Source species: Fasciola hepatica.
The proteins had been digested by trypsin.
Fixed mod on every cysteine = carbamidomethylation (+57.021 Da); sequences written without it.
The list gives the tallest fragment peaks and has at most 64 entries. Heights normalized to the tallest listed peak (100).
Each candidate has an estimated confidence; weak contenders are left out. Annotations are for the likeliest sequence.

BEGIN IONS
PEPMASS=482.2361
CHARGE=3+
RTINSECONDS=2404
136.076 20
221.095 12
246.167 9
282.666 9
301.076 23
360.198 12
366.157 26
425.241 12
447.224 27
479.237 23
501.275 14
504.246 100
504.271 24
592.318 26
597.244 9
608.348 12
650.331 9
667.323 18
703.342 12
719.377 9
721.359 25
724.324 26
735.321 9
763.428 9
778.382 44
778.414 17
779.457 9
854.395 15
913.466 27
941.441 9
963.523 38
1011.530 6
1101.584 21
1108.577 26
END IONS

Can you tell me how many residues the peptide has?
13 amino acid residues.

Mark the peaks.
{"y3": 360.20, "y4": 447.22, "y5": 504.25, "y6": 667.32, "y7": 724.32, "b3": 366.16, "b4": 479.24, "b5": 592.32, "b6": 721.36, "b7": 778.38, "b8": 941.44, "b6-18": 703.34, "Imm-Y": 136.08}

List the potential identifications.
NNHLLEGYGSNAR, almost certain

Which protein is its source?
Leishmanolysin-like peptidase (D915_007678, A0A4E0R0T4), residues 510 to 522.

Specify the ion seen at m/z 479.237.
The m/z 479.237 peak is b4, meaning the first 4 residues (NNHL), charge 1+.

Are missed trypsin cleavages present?
Count: 0.

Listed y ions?
y3, y4, y5, y6 and y7.